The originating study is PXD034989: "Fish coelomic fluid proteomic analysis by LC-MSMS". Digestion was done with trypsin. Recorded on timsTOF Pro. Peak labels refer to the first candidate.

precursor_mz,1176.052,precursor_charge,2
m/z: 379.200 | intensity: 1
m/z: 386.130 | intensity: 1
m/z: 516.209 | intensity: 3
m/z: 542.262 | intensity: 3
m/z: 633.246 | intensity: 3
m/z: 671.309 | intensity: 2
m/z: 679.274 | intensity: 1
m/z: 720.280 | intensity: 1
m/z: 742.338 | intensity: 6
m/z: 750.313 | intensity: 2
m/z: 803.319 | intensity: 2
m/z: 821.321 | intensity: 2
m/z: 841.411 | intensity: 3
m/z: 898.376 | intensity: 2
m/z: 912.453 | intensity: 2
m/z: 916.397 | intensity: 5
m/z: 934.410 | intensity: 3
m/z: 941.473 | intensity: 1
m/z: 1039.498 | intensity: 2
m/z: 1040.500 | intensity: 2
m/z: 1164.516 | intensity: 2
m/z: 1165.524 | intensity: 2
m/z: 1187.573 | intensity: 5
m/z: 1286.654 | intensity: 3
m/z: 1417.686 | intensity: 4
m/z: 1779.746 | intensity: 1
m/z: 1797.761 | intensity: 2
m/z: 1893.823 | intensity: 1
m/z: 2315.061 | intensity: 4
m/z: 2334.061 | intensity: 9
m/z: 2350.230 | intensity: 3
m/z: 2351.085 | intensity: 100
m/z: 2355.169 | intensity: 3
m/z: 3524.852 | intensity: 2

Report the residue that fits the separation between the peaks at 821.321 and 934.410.
A difference of 113.089 is observed; it matches leucine or isoleucine (L/I), residue mass 113.084.

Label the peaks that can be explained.
379.200  y3
386.130  b5-H2O
542.262  y4
633.246  b7
671.309  y5
720.280  b8
742.338  y6
803.319  b9-H2O
821.321  b9
841.411  y7
912.453  y8
916.397  b10-H2O
934.410  b10
1040.500  y9
1164.516  b12
1165.524  b12 13C
1187.573  y10
1286.654  y11
1417.686  y12
2351.085  p

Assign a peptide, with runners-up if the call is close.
{"GGDSSTQSTIMVFQAVAEYMTK": 0.99}

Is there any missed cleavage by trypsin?
None were missed.

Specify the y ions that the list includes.
y3, y4, y5, y6, y7, y8, y9, y10, y11 and y12.

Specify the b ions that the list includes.
b7, b8, b9, b10 and b12.

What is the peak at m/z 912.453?
For m/z 912.453, the assignment is y8: the last 8 residues (AVAEYMTK), charge 1+.